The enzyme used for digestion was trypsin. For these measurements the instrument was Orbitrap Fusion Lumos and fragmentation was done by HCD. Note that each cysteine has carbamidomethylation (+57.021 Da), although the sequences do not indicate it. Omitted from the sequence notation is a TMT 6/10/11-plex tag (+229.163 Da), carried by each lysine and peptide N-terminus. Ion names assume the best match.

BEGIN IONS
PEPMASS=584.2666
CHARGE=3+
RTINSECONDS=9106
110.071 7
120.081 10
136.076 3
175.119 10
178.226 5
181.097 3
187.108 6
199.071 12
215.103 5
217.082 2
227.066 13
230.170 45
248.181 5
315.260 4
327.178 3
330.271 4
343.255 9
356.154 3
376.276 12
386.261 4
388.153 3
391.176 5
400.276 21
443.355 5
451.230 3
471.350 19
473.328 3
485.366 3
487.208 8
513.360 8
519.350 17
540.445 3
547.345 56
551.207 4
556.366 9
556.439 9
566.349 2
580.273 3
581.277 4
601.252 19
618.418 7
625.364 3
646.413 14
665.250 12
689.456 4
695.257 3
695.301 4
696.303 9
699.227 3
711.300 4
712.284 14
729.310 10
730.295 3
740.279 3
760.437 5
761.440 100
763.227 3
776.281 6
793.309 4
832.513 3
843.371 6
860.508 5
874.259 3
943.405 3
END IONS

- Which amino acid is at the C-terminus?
  R, that is, arginine.

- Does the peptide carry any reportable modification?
  Yes. To be listed: oxidation on M10 and phosphorylation on S11.

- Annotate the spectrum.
  m/z 175.119: y1 +R
m/z 763.227: y5
m/z 343.255: b1 +L
m/z 400.276: b2 +G
m/z 547.345: b3 +F
m/z 646.413: b4 +V
m/z 761.440: b5 +D
m/z 860.508: b6 +V
m/z 391.176: y3-H3PO4
m/z 551.207: y4-H3PO4
m/z 665.250: y5-H3PO4
m/z 699.227: y5-CH4SO
m/z 793.309: y6-H3PO4
m/z 874.259: y6-NH3
m/z 315.260: a1
m/z 519.350: a3
m/z 618.418: a4
m/z 832.513: a6
m/z 187.108: int(VD-CO)
m/z 215.103: int(VD)
m/z 120.081: imm F
m/z 230.170: whole tag

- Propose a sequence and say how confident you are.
  LGFVDVQNCM[Oxidation]S[Phospho]R
P(correct): 99%